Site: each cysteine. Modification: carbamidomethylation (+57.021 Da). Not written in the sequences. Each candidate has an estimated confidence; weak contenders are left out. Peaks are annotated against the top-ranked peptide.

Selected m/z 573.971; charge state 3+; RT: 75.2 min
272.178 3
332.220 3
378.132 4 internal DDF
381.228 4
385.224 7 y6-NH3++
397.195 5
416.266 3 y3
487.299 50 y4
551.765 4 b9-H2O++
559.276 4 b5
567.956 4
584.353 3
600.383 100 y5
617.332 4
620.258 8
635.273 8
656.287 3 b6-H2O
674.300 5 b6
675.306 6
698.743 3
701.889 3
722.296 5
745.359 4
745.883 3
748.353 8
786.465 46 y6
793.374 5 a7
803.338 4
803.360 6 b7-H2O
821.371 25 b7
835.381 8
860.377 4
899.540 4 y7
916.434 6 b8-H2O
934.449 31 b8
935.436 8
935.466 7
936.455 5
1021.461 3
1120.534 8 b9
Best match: VSKEDDFLWLAQLR
Assignment confidence: firm, 99%
Lower-ranked matches: none
Modifications: none
Chemical formula: C79H122N20O23
Theoretical neutral mass: 1718.8992 Da
Matched intensity: 73%
Cleavages seen: 7 of 13
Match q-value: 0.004
Order not fixed by the main ion series: V1-D5, Q12-R14

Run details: Origin (species): Adineta vaga. Digestion protease: trypsin. The measurements were made on timsTOF Pro.